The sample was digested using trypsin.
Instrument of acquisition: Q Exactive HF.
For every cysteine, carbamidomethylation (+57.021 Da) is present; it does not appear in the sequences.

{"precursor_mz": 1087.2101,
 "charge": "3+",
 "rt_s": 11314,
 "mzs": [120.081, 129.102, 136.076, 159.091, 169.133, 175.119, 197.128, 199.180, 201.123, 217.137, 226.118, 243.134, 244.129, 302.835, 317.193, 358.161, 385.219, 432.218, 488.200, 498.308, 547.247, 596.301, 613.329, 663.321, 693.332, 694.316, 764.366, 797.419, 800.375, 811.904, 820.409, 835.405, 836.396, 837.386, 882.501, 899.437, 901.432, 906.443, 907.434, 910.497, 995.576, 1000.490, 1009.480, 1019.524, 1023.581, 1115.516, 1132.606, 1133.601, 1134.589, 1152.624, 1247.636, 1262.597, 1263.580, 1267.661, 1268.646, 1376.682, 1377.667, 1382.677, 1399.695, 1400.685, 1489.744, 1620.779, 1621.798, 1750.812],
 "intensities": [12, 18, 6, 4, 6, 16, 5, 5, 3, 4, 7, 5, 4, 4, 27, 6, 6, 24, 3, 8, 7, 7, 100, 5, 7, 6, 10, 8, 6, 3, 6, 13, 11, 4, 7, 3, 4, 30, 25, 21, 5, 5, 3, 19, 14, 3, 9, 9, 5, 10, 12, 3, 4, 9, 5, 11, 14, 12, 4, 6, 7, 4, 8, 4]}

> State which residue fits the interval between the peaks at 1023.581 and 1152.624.
The spacing of 129.043 matches glutamate (E), whose residue mass is 129.043.

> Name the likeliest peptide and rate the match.
  RVEIDPSLLEDDKEMLEDLIAAAFNDAAR - almost certain

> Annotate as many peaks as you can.
613.33	b5+
906.44	y9+
317.19	y3+
432.22	y4+
910.50	b8+
1019.52	y10+
175.12	y1+
1023.58	b9+
835.41	y8+
120.08	b2-NH3++
1247.64	y12+
1382.68	b12+
1376.68	y13+
1152.62	b10+
764.37	y7+
1267.66	b11+
1133.60	y11+ isotope
1132.61	y11+
1621.80	b14-H2O+
797.42	b7+
596.30	b5-NH3+
693.33	y6+
882.50	a8+
358.16	int(EID)
385.22	b3+
820.41	b14++
243.13	int(EI)
244.13	int(DK)
488.20	int(EDDK)
811.90	b14-NH3++
201.12	int(SL)

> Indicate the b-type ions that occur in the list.
b3, b5, b7, b8, b9, b10, b11, b12 and b14.